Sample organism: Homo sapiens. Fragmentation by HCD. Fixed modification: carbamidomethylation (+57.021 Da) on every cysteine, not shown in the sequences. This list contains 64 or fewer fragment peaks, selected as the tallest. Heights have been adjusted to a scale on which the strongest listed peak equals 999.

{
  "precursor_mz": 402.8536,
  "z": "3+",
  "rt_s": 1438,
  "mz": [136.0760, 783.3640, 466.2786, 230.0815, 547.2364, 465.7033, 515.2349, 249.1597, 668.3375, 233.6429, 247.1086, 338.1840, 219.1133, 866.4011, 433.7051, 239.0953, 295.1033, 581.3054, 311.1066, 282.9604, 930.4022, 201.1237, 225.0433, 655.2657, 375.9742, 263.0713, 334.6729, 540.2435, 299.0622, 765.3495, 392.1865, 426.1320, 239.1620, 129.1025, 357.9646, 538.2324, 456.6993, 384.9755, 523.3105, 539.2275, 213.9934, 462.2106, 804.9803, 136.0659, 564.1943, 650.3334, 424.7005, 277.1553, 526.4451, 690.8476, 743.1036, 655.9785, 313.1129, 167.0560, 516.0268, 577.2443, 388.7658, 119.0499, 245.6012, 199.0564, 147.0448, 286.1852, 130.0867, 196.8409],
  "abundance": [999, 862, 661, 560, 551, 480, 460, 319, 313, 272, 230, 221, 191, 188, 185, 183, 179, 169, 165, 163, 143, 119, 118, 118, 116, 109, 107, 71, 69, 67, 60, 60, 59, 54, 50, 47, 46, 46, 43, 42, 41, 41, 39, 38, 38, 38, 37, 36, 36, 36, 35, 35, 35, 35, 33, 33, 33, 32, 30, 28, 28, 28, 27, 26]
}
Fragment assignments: 129.10 = y1-18, 130.09 = y1-17, 136.08 = imm. Y, 233.64 = y3^2+, 249.16 = a2, 263.07 = M[+15.9949]D internal, 277.16 = b2, 286.19 = y2-17, 311.11 = YM[+15.9949] internal, 334.67 = y5^2+, 392.19 = y6^2+, 426.13 = YM[+15.9949]D internal, 433.71 = y7-64^2+, 456.70 = y7-18^2+, 465.70 = y7^2+, 466.28 = y3, 515.23 = y8-64^2+, 538.23 = y8-18^2+, 547.24 = y8^2+, 581.31 = y4, 650.33 = y5-18, 668.34 = y5, 765.35 = y6-18, 783.36 = y6, 866.40 = y7-64, 930.40 = y7
Proposed sequence: IYM[+15.9949]DSDYRK [0.99]
Mods: oxidation on M3
Calculated mass: 1205.5387 Da
Precursor error: +0.2 ppm
Intensity explained: 66%
Protein: Phosphatidylcholine transfer protein (PCTP, Q9UKL6)
Location: 71-79
Protein's organism: Homo sapiens
Order not fixed by the main ion series: Y7-K9